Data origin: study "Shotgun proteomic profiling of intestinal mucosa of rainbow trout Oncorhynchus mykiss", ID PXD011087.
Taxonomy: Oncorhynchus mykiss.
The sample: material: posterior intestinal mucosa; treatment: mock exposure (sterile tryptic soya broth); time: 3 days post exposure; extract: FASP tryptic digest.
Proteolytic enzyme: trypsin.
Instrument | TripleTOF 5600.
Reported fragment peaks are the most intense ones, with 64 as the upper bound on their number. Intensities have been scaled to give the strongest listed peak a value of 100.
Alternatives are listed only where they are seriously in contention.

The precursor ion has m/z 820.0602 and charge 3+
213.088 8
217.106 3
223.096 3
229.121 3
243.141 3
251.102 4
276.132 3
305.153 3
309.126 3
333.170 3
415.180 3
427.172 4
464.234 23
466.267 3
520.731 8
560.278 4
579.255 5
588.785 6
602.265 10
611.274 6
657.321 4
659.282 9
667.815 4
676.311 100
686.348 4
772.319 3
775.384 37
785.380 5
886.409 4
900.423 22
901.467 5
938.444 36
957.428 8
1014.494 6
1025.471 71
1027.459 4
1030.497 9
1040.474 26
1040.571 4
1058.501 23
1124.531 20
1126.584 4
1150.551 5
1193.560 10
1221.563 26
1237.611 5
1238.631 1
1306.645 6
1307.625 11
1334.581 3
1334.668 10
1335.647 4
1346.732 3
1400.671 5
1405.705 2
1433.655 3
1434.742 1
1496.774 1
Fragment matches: {"y4": 464.234, "y5 +D": 579.255, "y6 +P": 676.311, "y7 +V": 775.384, "y8 +Y": 938.444, "y9 +S": 1025.471, "y10 +V": 1124.531, "y11 +L": 1237.611, "y12 +Y": 1400.671, "y20++": 1150.551, "b6": 657.321, "b7 +Q": 785.380, "b8 +D": 900.423, "b9 +G": 957.428, "b10 +T": 1058.501, "b11 +Y": 1221.563, "b11++": 611.274, "b12++ +L": 667.815, "y6-NH3": 659.282, "b10-H2O": 1040.474, "b10-H2O++": 520.731, "b11-H2O++": 602.265, "a11": 1193.560, "internal-PD": 213.088, "internal-SY": 251.102}
Potential peptides: {"ASIRDNQDGTYLVSYVPDMTGR": "near certain"}
Mods: none; Molecular formula: C104H164N30O37S; Calculated monoisotopic mass: 2457.1594 Da; Intensity explained: 79%; Backbone bonds with an ion: 14 of 21; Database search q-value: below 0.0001; Measured neutral mass: 2457.159 Da